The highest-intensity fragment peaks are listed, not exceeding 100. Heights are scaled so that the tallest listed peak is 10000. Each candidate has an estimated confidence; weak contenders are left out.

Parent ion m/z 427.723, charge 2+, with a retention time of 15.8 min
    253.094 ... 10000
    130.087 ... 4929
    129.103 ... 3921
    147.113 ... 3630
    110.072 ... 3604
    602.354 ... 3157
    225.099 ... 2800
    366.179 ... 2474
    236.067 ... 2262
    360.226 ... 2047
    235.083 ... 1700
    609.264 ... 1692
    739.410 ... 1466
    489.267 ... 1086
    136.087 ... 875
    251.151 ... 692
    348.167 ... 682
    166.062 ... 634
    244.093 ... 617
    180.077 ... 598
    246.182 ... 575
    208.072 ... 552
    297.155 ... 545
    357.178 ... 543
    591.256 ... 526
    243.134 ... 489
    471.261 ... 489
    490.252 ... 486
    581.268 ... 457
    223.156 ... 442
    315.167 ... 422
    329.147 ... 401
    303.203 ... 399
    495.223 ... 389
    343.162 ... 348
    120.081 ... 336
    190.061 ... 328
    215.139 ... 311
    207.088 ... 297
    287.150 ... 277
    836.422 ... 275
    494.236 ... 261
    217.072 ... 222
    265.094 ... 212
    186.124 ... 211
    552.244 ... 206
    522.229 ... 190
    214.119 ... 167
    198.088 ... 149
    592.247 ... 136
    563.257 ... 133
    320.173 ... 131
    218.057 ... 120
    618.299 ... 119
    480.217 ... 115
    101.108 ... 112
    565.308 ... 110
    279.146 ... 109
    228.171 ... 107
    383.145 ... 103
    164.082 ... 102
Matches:
- DHLEGGVK: 99%
Chemical formula: C36H59N11O13 | Calculated mass: 853.4294 Da | Explained intensity: 82% | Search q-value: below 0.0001 | Protein: Deoxyribose-phosphate aldolase (deoC, A0AAE6IUU8) | Precursor neutral mass: 853.431 Da | Order not shown by the fragments: none
Peak annotations: 101.108: imm K | 110.072: imm H | 129.103: y1-H2O | 130.087: y1-NH3 | 147.113: y1 | 214.119: int GGV | 215.139: int LE-CO | 223.156: int HL-CO | 225.099: a2 | 228.171: y2-H2O | 235.083: b2-H2O | 243.134: int LE | 244.093: int EGG | 246.182: y2 | 251.151: int HL | 253.094: b2 | 303.203: y3 | 343.162: int EGGV | 348.167: b3-H2O | 357.178: int LEGG | 360.226: y4 | 366.179: b3 | 471.261: y5-H2O | 489.267: y5 | 495.223: b4 | 552.244: b5 | 581.268: a6 | 591.256: b6-H2O | 602.354: y6 | 609.264: b6 | 739.410: y7

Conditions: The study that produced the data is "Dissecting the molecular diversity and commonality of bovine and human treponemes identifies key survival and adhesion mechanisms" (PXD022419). Protein digestion was performed with trypsin. MS/MS acquired on Q Exactive.